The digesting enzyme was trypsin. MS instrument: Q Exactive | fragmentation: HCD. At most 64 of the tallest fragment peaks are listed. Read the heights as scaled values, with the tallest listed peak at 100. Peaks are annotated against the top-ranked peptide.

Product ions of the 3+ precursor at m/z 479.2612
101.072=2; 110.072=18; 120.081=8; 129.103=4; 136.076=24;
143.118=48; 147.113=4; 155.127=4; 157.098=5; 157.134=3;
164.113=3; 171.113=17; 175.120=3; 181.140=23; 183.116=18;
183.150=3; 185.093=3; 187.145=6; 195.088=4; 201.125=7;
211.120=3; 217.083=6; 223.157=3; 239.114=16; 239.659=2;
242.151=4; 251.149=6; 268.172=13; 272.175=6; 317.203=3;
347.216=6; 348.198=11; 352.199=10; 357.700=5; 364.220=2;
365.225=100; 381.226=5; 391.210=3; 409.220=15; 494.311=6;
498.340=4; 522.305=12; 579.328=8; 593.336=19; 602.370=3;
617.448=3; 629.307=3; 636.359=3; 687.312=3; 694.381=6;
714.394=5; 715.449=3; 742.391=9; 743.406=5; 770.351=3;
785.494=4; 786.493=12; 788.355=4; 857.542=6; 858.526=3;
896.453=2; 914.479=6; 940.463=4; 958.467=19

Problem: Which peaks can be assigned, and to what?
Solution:
181.140  y1
268.172  y2
365.225  y3
183.116  y3(2+)
239.659  y4(2+)
593.336  y5
694.381  y6
914.479  y8
171.113  b2
409.220  b4
522.305  b5
579.328  b6
742.391  b7
958.467  b9
164.113  y1-17
251.149  y2-17
347.216  y3-18
348.198  y3-17
896.453  y8-18
391.210  b4-18
940.463  b9-18
143.118  a2
381.226  a4
494.311  a5
714.394  a7
157.098  internal PS-28
185.093  internal PS
211.120  internal TH-28
217.083  internal TD
239.114  internal TH
352.199  internal ITH
110.072  imm H
136.076  imm Y

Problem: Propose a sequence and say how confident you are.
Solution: {"GITHIGYTDLPSR[Label:13C(6)]": 0.99}

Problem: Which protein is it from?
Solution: NAD(P) transhydrogenase, mitochondrial (NNT, Q13423), residues 367 to 379.

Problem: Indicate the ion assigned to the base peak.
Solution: m/z: 365.225 | Ion: y3 | Description: the last 3 residues (PSR), charge 1+